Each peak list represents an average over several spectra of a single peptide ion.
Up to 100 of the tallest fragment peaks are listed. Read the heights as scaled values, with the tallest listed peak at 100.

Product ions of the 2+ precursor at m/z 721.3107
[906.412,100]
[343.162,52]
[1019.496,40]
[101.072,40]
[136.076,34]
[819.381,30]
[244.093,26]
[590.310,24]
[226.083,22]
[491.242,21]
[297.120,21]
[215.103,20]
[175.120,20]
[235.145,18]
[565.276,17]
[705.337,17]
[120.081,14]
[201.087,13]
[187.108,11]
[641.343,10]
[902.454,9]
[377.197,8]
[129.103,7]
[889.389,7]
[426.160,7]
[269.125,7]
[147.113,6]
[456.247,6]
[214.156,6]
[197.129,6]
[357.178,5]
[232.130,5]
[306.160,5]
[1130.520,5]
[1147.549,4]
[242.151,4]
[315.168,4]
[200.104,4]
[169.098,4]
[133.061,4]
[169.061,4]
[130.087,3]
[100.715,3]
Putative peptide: VD[Phospho]QLSNDVNAMR (firm)
Monoisotopic mass: 1440.6068 Da
Cleavages seen: 10 of 11
Protein: Major outer membrane lipoprotein Lpp (lpp, P69776)
Species: Escherichia coli
Peak assignments:
- 101.072: imm Q
- 175.120: y1
- 187.108: int. DV-28
- 214.156: int. QL-28
- 215.103: int. DV
- 242.151: int. QL
- 306.160: y2
- 315.168: int. LSN
- 377.197: y3
- 491.242: y4
- 565.276: y10-18^2
- 590.310: y5
- 705.337: y6
- 819.381: y7
- 889.389: y8-17
- 906.412: y8
- 1019.496: y9
- 1130.520: y10-17
- 1147.549: y10

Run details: Species: Escherichia coli. Acquired with HCD fragmentation.